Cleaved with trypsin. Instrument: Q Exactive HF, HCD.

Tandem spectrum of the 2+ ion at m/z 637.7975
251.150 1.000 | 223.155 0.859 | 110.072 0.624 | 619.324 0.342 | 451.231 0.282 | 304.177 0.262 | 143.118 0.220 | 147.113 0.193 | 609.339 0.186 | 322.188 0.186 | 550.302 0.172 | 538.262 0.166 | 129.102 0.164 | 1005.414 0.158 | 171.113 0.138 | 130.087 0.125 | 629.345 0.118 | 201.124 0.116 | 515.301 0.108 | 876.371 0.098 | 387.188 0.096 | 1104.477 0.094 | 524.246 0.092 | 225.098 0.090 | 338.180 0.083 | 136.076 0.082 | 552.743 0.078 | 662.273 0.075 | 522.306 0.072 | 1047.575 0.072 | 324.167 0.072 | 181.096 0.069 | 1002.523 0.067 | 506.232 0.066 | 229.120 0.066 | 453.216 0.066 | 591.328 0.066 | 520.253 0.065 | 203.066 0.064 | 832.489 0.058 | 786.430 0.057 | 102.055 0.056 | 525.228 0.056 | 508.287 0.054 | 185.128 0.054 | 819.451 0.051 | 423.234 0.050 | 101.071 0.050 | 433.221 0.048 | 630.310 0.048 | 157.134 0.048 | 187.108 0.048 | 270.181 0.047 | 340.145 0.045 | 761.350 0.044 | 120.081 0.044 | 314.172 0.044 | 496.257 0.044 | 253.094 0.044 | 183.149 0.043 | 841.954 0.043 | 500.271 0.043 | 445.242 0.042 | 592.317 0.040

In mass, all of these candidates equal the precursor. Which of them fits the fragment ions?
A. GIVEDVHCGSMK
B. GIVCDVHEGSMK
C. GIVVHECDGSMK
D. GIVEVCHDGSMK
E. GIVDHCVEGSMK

A. Matching the b and y ions to the spectrum gives 9 for A, 6 for B, 6 for C, 7 for D and 6 for E.

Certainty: 99%
Labelled peaks: immonium E = 102.055; immonium H = 110.072; y1-H2O = 129.102; y1-NH3 = 130.087; a2 = 143.118; y1 = 147.113; b2 = 171.113; b3 = 270.181; int VHC = 340.145; y10++ = 552.743; y6 = 662.273; y7 = 761.350; y8 = 876.371; y9 = 1005.414; y10 = 1104.477